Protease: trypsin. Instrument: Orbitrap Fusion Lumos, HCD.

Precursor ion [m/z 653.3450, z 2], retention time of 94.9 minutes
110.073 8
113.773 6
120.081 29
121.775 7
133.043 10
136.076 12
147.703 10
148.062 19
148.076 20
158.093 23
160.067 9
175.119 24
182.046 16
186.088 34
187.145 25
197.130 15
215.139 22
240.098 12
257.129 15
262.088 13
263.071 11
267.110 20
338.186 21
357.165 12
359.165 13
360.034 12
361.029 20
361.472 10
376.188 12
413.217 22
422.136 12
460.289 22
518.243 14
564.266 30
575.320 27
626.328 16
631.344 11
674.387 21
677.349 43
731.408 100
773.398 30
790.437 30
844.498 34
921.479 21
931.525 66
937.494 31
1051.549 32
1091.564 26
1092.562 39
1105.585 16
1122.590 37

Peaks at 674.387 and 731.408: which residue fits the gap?
The spacing of 57.021 matches glycine (G), whose residue mass is 57.021.

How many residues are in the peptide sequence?
Number of residues: 12.

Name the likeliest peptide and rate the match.
LTC[Carbamidomethyl]SLGVDTAIR [confident]

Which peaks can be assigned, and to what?
immonium C(cam): 133.04
y1-NH3: 158.09
y1: 175.12
a2: 187.15
b2-H2O: 197.13
b2: 215.14
b3-H2O: 357.17
y4: 460.29
y5: 575.32
y6: 674.39
y7: 731.41
y8: 844.50
y9: 931.53
y10: 1091.56
Probably co-isolated: NAANFILSTNDK (2+), giving b2 186.09, y5 564.27, y6 677.35, y7 790.44, y9 1051.55, y10 1122.59